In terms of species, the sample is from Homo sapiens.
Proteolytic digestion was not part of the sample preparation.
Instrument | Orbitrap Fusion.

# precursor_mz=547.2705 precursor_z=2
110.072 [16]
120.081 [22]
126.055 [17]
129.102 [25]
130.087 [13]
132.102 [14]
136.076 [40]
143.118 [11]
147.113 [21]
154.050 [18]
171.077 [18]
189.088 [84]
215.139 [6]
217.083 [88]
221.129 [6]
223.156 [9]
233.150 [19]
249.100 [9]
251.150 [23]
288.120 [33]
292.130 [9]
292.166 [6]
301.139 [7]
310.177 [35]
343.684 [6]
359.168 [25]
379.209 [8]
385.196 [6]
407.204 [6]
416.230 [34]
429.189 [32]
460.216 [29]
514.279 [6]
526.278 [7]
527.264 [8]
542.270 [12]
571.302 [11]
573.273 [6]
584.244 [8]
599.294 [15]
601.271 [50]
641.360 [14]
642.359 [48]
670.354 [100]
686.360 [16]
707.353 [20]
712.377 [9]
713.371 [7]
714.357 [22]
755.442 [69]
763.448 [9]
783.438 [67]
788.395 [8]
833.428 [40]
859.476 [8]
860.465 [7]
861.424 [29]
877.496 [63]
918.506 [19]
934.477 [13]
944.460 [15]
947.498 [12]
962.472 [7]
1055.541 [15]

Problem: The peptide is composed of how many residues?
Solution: Residues: 9.

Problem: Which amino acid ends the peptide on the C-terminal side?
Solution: F, that is, phenylalanine.

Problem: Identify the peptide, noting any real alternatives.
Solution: SEAVYQHLF
Probability correct: 0.95

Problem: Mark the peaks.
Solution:
- Imm-H, 110.072
- Imm-F, 120.081
- Imm-Y, 136.076
- a2, 189.088
- b2, 217.083
- b3, 288.120
- internal-QHL, 379.209
- y3, 416.230
- internal-YQH, 429.189
- y4-18, 526.278
- y4-17, 527.264
- internal-YQHL, 542.270
- y5, 707.353
Looks chimeric with: SENNRIFTL, charge 2, m/z 547.29; its peaks: y1 132.102, y2 233.150, b5 601.271, b6 714.357, y6 763.448, b7 861.424, b8 962.472